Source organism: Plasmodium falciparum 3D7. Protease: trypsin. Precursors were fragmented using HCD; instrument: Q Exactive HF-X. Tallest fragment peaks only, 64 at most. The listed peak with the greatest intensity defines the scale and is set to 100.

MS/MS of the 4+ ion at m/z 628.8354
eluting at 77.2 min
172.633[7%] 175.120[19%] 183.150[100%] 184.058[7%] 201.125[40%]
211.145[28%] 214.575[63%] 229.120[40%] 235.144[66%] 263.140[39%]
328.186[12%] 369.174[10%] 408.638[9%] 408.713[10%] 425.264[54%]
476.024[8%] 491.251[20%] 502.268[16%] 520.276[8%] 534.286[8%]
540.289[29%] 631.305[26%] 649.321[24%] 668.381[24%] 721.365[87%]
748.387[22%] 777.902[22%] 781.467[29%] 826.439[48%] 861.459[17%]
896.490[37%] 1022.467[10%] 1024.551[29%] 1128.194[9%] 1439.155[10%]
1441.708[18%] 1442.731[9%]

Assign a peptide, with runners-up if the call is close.
YVVEVTGLPISGSWQDLKDHLR, very high, 99%

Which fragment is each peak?
mz,ion
175.120,y1
183.150,internal-LP-CO
201.125,internal-VT
211.145,internal-LP
229.120,internal-VE
235.144,a2
263.140,b2
328.186,internal-VVE
425.264,y3
491.251,b4
540.289,y4
668.381,y5
721.365,y12++
748.387,b7
777.902,y13++
781.467,y6
826.439,y14++
861.459,b8
896.490,y7
1024.551,y8
1441.708,y12

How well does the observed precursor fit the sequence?
Calculated m/z: 628.8353; error: +0.1 ppm.

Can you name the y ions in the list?
y1, y3, y4, y5, y6, y7, y8, y12, y13 and y14.

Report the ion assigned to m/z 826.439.
At m/z 826.439 the ion is y14++, which denotes the last 14 residues (PISGSWQDLKDHLR), charge 2+.

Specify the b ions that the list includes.
b2, b4, b7 and b8.